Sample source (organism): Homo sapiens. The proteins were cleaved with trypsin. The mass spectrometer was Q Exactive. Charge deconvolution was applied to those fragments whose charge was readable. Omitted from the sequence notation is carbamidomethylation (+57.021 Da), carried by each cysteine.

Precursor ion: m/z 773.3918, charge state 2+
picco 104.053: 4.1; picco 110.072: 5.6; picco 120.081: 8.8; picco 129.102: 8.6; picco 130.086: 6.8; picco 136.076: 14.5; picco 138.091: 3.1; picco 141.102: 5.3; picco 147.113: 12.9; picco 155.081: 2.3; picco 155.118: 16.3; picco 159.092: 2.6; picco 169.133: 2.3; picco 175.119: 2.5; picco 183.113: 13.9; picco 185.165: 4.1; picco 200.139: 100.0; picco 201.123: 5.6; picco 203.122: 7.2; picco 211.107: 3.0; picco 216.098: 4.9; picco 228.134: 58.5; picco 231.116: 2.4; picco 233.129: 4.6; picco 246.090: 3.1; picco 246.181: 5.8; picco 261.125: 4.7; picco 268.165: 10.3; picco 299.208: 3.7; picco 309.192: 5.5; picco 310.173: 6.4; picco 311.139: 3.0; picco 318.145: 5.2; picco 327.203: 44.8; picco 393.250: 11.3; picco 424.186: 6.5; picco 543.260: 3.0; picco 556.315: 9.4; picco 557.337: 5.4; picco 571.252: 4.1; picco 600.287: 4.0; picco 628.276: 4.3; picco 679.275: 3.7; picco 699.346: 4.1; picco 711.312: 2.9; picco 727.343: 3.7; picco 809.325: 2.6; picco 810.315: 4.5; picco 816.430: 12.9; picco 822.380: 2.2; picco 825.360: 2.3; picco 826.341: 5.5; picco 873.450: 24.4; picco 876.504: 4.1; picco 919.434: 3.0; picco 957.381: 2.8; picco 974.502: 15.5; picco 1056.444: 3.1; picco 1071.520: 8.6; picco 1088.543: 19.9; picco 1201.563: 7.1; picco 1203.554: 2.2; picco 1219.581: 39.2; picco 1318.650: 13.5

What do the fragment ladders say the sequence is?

The precursor m/z of 773.3918 at charge 2+ translates to a neutral mass of 1544.769 Da.

In the y series, reading runs from the C-terminus and begins at water plus a proton (19.018):
y1 147.113: +128.095 = K
y2 246.181: +99.068 = V
y3 393.250: +147.069 = F
y4 556.315: +163.065 = Y
y6 816.430: +260.115 = a mass that would fit L/I + M(+15.99), or P + Y
y7 873.450: +57.020 = G
y8 974.502: +101.052 = T
y9 1088.543: +114.041 = N
y10 1219.581: +131.038 = M
y11 1318.650: +99.069 = V
Final y -> MH+: 227.13 = a mass that would fit A + R, or L/I + N, or Q + V

From the N-terminus, the b series, with one proton (1.007) as its origin:
b2 228.134: +227.127 = a mass that would fit A + R, or L/I + N, or Q + V
b3 327.203: +99.069 = V

From these steps alone: {227.127}VMNTG{260.115}YFVK.

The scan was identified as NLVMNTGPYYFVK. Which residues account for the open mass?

NL weighs 227.127, for the gap of 227.127.
PY weighs 260.116, for the gap of 260.115.
The whole peptide comes to 1544.770 Da, against 1544.769 measured.

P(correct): 0.99
Interpreted peaks: 104.053: imm M, 120.081: imm F, 129.102: y1-H2O, 130.086: y1-NH3, 136.076: imm Y, 147.113: y1, 155.081: int(GP), 200.139: a2, 203.122: int(VM-CO), 211.107: b2-NH3, 216.098: int(NT), 228.134: b2, 231.116: int(VM), 233.129: int(PY-CO), 246.090: int(MN), 246.181: y2, 261.125: int(PY), 299.208: a3, 309.192: b3-H2O, 310.173: b3-NH3, 311.139: int(YF), 318.145: int(GPY), 327.203: b3, 393.250: y3, 424.186: int(PYY), 556.315: y4, 571.252: int(PYYF), 816.430: y6, 873.450: y7, 974.502: y8, 1071.520: y9-NH3, 1088.543: y9, 1201.563: y10-H2O, 1219.581: y10, 1318.650: y11